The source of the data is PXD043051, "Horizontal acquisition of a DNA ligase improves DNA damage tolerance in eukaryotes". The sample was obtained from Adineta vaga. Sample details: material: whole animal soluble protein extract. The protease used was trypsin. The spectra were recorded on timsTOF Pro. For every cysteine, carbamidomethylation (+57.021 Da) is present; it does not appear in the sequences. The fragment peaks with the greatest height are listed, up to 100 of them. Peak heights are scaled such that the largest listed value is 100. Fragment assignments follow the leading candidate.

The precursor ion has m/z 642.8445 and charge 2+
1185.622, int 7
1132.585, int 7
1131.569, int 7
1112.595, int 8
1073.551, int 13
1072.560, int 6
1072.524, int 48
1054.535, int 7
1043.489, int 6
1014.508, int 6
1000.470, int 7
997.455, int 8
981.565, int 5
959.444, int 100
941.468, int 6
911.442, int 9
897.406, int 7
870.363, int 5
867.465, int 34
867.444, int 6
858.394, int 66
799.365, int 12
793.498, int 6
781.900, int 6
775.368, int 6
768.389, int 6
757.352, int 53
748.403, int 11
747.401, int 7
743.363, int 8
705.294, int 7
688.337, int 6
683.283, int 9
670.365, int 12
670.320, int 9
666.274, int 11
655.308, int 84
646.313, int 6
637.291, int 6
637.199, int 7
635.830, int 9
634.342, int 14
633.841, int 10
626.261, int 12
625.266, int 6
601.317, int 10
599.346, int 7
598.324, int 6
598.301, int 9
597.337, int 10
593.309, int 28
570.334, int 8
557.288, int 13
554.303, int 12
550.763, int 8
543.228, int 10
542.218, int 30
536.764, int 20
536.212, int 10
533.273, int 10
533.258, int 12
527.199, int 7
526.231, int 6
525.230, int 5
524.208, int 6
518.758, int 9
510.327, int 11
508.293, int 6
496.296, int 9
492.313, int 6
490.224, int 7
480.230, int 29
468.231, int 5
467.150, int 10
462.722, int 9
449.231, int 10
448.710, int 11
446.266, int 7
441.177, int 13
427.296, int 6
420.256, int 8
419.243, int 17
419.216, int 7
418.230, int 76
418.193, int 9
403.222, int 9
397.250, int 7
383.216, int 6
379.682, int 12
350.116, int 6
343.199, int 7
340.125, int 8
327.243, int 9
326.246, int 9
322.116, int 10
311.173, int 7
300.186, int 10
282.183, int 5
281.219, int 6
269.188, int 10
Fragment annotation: y4 at 418.230, y5 +D at 533.258, y6 +H at 670.320, y7 +S at 757.352, y8 +T at 858.394, y9 +T at 959.444, y9++ at 480.230, y10 +I at 1072.524, y10++ at 536.764, y11 +I at 1185.622, y11++ at 593.309, b3 +VII at 326.246, b4 +T at 427.296, b8 at 867.465, y10-H2O at 1054.535, b5-H2O at 510.327, prec-H2O++ at 633.841, prec-NH3++ at 634.342, int SHD-H2O at 322.116, int SHD at 340.125, int ITTS at 403.222, int TSHD at 441.177
Putative IDs:
#1 VIITTSHDPSSK (confidence 0.99)
PTMs: none
Theoretical neutral mass: 1283.6721 Da
Mass error: +1.8 ppm
Matched intensity: 45%
Order not shown by the fragments: P9-K12